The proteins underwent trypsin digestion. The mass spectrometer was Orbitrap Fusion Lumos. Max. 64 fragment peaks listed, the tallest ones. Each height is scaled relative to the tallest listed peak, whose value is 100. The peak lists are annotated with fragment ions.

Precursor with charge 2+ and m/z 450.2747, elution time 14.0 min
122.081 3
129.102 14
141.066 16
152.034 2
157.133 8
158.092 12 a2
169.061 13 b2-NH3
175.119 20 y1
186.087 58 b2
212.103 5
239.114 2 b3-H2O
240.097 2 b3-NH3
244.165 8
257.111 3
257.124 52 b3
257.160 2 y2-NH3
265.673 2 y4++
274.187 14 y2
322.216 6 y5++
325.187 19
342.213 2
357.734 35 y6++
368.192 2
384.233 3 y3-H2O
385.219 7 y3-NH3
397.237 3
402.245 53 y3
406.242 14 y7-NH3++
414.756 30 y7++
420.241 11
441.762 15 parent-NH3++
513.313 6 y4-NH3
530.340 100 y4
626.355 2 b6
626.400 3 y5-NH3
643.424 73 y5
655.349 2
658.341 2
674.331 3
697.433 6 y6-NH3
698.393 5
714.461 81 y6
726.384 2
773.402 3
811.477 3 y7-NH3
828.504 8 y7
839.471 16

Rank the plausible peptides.
ANALKQVR, 0.99

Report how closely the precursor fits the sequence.
The deviation from the calculated m/z of 450.2747 is 0.0 ppm.

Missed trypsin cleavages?
Uncut after K5; total 1.

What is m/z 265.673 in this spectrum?
m/z 265.673 is y4++: the last 4 residues (KQVR), charge 2+.